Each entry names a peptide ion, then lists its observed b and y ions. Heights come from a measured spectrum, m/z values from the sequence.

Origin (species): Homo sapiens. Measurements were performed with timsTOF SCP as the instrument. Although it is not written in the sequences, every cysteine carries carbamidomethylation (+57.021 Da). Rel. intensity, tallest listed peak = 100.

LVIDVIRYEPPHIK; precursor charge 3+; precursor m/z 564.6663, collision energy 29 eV
326.24	77 [b3]
397.26	49 [y3]
441.27	56 [b4]
494.31	36 [y4]
591.36	82 [y5]
626.36	67 [y10++]
683.88	70 [y11++]
740.42	73 [y12++]
789.95	100 [y13++]
1152.65	52 [y9]

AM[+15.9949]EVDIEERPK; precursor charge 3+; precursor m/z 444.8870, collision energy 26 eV
244.17	27 [y2]
329.68	29 [y5++]
348.12	77 [b3]
386.22	78 [y6++]
400.27	100 [y3]
443.74	64 [y7++]
447.19	34 [b4]
493.27	76 [y8++]
529.31	55 [y4]
557.79	45 [y9++]
562.22	54 [b5]
631.31	35 [y10++]
658.35	55 [y5]
771.44	45 [y6]
886.46	34 [y7]
985.53	55 [y8]

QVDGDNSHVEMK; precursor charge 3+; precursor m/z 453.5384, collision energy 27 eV
278.15	44 [y2]
407.20	70 [y3]
422.70	90 [y7++]
480.22	93 [y8++]
506.26	70 [y4]
508.73	100 [y9++]
515.21	50 [b5]
566.24	74 [y10++]
643.32	37 [y5]
730.36	58 [y6]
844.40	57 [y7]
1016.45	46 [y9]

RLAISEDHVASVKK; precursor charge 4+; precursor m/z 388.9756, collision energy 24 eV
270.19	98 [b2]
341.23	82 [b3]
374.28	51 [y3]
442.25	100 [y8++]
532.35	61 [y5]
541.35	49 [b5]
550.29	73 [y10++]
631.41	67 [y6]
768.47	63 [y7]